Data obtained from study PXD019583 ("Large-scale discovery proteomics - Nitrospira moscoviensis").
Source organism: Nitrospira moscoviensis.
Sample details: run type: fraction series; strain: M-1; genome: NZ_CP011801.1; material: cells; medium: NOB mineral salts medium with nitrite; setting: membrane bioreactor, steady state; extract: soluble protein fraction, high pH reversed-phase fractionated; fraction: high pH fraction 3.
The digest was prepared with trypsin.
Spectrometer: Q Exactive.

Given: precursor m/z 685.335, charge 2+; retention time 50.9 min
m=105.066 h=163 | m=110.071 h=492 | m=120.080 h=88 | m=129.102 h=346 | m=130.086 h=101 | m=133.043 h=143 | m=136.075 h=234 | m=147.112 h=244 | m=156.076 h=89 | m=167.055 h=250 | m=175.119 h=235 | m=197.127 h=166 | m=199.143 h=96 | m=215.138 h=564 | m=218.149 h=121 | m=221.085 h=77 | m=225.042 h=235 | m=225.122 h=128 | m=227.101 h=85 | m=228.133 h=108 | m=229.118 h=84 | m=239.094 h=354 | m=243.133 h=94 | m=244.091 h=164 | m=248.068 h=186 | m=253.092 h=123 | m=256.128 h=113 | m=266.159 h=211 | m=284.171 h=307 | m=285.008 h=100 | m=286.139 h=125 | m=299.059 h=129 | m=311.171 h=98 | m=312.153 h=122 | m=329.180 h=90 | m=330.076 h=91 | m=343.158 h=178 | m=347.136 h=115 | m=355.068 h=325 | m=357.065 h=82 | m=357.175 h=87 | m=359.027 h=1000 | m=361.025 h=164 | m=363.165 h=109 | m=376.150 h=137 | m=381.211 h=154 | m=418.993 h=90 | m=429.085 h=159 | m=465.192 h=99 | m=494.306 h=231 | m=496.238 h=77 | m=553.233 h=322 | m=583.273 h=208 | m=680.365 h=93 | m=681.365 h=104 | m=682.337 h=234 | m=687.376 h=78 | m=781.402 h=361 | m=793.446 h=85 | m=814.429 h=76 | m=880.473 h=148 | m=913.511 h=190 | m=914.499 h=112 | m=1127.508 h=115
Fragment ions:
* 147.112 = y1 +K
* 218.149 = y2 +A
* 381.211 = y3 +Y
* 496.238 = y4 +D
* 583.273 = y5 +S
* 682.337 = y6 +V
* 781.402 = y7 +V
* 880.473 = y8 +V
* 243.133 = b2 +EL
* 129.102 = y1-18
* 130.086 = y1-17
* 225.122 = b2-18
* 312.153 = b3-18
* 215.138 = a2
* 347.136 = internal SC(cam)V
* 465.192 = internal VSDY
* 133.043 = immonium C(cam)
* 136.075 = immonium Y
Peptide call: ELSC(cam)VVVSDYAK
Probability correct: 0.99
Formula: C59H96N14O21S
Share of listed intensity explained: 30%
Bonds covered: 9 of 11
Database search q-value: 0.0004
Measured neutral mass: 1368.655 Da